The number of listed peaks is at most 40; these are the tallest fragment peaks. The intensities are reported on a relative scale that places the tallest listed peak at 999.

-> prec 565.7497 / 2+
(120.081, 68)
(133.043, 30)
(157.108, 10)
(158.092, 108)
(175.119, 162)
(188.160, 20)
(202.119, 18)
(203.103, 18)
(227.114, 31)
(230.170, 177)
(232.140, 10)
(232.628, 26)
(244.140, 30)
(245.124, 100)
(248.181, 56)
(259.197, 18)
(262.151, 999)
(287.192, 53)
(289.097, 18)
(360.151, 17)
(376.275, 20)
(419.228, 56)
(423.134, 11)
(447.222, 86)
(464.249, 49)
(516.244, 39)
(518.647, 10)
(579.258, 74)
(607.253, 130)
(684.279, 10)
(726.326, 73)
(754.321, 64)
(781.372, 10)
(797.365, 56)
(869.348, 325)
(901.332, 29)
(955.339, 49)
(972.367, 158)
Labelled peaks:
ion	m/z
y1+	175.12
y2+	262.15
y5+	684.28
b1+	287.19
b2+	447.22
b3+	607.25
b4+	754.32
b5+	869.35
y1-H2O+	157.11
y1-NH3+	158.09
y2-H2O+	244.14
y2-NH3+	245.12
y3-NH3+	360.15
a1+	259.20
a2+	419.23
a3+	579.26
a4+	726.33
internal C[+57.0215]FD	423.13
imm F	120.08
imm C(cam)	133.04
intact tag	230.17
Proposed peptide: [+229.1629]-GC[+57.0215]C[+57.0215]FDSR
Estimated confidence: very strong, 99%
Modifications: a TMT 6/10/11-plex tag on the N-terminus, carbamidomethylation on C2 and carbamidomethylation on C3
Molecular formula: C42[13C]4H72N13[15N]O15S2
Share of listed intensity explained: 81%
Precursor neutral mass: 1129.485 Da

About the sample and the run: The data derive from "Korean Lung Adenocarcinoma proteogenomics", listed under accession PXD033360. The biological source of the sample is Homo sapiens. Sample conditions: material: lung tissue; clinical group: never-smoker lung adenocarcinoma without EGFR or ALK alteration; extract: tryptic peptides, high-pH reversed-phase fraction, global proteome; fraction: 2. Proteins were cut into peptides with trypsin. MS2 spectra: HCD, acquired on Q Exactive.